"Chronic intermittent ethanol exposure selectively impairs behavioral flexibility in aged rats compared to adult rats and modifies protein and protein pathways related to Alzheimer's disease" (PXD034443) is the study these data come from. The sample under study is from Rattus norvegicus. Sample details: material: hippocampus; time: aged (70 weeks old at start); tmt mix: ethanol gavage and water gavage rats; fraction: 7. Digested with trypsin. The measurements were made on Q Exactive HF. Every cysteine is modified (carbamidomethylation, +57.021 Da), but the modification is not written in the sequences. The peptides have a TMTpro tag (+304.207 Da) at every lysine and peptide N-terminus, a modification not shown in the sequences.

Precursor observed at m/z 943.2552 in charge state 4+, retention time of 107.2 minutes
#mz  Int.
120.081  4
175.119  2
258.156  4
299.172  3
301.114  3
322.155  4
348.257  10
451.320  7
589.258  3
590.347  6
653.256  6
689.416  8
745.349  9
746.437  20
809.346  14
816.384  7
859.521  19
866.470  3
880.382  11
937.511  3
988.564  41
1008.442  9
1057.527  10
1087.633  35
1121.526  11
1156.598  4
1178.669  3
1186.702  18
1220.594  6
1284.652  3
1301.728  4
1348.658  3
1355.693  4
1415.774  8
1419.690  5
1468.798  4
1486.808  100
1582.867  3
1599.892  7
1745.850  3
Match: GLDVGLEVVDNALLALQGPTAAQVLQAGVTDDM[Oxidation]R
Probability: 99%
Calculated monoisotopic mass: 3768.9892 Da | Precursor error: +0.6 ppm | Explained intensity: 93% | Precursor neutral mass: 3768.992 Da
Identified fragments:
* 175.12 = y1+
* 322.16 = y2+
* 653.26 = y5+
* 809.35 = y7+
* 880.38 = y8+
* 1008.44 = y9+
* 1121.53 = y10+
* 1220.59 = y11+
* 1348.66 = y12+
* 1419.69 = y13+
* 1745.85 = y17+
* 590.35 = b3+
* 689.42 = b4+
* 746.44 = b5+
* 859.52 = b6+
* 988.56 = b7+
* 1087.63 = b8+
* 1186.70 = b9+
* 1301.73 = b10+
* 1415.77 = b11+
* 1486.81 = b12+
* 1599.89 = b13+
* 258.16 = y2-CH4SO+
* 589.26 = y5-CH4SO+
* 745.35 = y7-CH4SO+
* 816.38 = y8-CH4SO+
* 1057.53 = y10-CH4SO+
* 1156.60 = y11-CH4SO+
* 1284.65 = y12-CH4SO+
* 1355.69 = y13-CH4SO+
* 1468.80 = b12-H2O+
* 1582.87 = b13-NH3+
* 299.17 = int NAL
* 301.11 = int DNA